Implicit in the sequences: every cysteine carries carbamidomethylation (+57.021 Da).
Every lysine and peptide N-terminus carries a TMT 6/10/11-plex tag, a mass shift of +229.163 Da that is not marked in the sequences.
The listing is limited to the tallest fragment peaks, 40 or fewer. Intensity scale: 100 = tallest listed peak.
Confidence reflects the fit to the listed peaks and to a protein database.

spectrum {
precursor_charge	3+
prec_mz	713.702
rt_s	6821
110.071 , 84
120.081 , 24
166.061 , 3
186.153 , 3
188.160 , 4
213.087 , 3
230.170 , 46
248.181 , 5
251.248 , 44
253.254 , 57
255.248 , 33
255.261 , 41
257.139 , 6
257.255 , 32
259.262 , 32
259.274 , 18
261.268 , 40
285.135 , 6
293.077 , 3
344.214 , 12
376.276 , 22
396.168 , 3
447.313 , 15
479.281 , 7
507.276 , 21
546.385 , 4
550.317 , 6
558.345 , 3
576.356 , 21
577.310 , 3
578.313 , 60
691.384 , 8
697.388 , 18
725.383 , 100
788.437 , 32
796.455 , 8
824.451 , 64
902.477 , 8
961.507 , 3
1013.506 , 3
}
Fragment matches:
- y1 +K, 376.276
- y2 +A, 447.313
- y3 +E, 576.356
- y4 +D, 691.384
- y5 +P, 788.437
- y6 +N, 902.477
- b1 +N, 344.214
- b2 +Y, 507.276
- b3 +A, 578.313
- b4 +F, 725.383
- b5 +V, 824.451
- b6 +H, 961.507
- y3-H2O, 558.345
- y7-H2O, 1013.506
- a2, 479.281
- a3, 550.317
- a4, 697.388
- a5, 796.455
- int PD, 213.087
- int HF-CO, 257.139
- int HF, 285.135
- Imm-H, 110.071
- Imm-F, 120.081
- whole tag, 230.170
Peptide: NYAFVHFENPDEAK - very strong, 99%
Monoisotopic mass: 2138.0838 Da
Matched intensity: 64%
Bonds covered: 12 of 13
Source protein: RNA-binding protein 4 (MGAL_10B054948, A0A8B6F942)
Position in protein: 48-61

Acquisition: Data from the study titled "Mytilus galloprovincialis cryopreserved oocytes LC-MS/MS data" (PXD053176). The sample under study is from Mytilus galloprovincialis. Sample conditions: material: oocytes; multiplexed conditions: seawater control, DMSO 1.5 M, ethylene glycol 1.5 M, each cryoprotectant with flash freezing or monitored slow freezing; fraction: 4. Digest: trypsin. Acquired on LTQ Orbitrap Elite.